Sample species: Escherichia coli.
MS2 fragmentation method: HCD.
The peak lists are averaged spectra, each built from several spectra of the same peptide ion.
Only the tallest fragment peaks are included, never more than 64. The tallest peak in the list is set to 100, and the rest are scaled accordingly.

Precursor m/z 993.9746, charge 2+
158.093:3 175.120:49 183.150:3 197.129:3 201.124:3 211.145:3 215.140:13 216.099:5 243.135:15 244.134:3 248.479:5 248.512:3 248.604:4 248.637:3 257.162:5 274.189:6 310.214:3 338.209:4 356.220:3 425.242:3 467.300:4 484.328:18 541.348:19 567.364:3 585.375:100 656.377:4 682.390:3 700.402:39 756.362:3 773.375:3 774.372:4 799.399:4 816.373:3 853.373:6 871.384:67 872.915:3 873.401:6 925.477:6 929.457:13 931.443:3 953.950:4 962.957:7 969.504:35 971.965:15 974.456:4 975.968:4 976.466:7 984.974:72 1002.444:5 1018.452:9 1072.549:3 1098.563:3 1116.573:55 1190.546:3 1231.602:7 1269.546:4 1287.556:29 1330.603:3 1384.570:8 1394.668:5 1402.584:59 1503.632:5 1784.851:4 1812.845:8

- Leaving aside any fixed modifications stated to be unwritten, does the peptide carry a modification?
  Yes, it bears a sodium ion in place of a proton on E1.

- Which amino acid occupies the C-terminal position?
  R, arginine.

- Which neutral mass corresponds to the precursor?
  1985.935 Da, i.e. (m/z − 1.00728) × 2.

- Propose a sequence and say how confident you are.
  ELLSQYDFPGDDTPIVR, carrying a sodium ion in place of a proton (+21.982 Da) at an undetermined site
Est. probability: 0.99
Other contenders: n/a

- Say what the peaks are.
  175.120: y1
274.189: y2
484.328: y4
585.375: y5
700.402: y6
969.504: y9
1116.573: y10
1231.602: y11
1394.668: y12
756.362: b6
871.384: b7
1018.452: b8
1287.556: b11
1402.584: b12
1503.632: b13
1812.845: b16
158.093: y1-NH3
257.162: y2-NH3
467.300: y4-NH3
567.364: y5-H2O
682.390: y6-H2O
1098.563: y10-H2O
853.373: b7-H2O
1269.546: b11-H2O
1384.570: b12-H2O
1784.851: a16
984.974: p-H2O++
183.150: int(PI-CO)
201.124: int(LS)
211.145: int(PI)
216.099: int(SQ)
310.214: int(PIV)